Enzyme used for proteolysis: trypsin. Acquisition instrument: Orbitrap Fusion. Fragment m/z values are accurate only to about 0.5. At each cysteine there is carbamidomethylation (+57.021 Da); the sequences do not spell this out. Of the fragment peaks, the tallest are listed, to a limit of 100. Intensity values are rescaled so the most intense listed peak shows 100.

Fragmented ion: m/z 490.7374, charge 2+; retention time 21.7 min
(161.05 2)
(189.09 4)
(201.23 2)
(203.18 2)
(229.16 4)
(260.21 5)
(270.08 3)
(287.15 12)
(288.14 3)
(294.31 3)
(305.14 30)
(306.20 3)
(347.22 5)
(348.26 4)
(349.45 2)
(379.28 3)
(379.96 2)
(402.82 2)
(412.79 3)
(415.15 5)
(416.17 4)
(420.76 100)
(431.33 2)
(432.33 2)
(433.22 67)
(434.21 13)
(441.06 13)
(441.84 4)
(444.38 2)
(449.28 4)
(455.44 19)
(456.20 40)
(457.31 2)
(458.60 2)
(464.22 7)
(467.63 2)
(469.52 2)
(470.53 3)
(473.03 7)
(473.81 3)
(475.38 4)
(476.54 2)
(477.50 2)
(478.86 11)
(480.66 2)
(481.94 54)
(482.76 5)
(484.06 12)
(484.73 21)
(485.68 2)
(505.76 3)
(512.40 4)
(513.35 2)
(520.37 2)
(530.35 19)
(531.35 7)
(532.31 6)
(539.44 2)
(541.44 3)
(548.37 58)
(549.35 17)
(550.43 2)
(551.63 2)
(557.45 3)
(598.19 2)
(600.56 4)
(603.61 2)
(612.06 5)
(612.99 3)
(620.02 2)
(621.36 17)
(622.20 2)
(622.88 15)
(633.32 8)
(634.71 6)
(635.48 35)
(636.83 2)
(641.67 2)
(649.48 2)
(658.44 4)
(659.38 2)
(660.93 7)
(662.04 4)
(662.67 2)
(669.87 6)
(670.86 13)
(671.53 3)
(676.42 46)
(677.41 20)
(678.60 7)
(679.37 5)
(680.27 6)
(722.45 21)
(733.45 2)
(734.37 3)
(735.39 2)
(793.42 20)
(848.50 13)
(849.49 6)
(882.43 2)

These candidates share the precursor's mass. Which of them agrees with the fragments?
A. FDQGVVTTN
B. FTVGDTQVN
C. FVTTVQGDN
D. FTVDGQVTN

Choice C (FVTTVQGDN).

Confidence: 0.99
Annotated peaks:
y3	305.14
y4	433.22
y6	633.32
y7	734.37
b3	348.26
b4	449.28
b5	548.37
b6	676.42
b8	848.50
y3-H2O	287.15
b2-H2O	229.16
b4-H2O	431.33
b5-H2O	530.35
b6-H2O	658.44
parent-H2O 2+	481.94
y4 isotope	434.21
b5-H2O isotope	531.35
b5 isotope	549.35
b6 isotope	677.41
y7 isotope	735.39
b8 isotope	849.49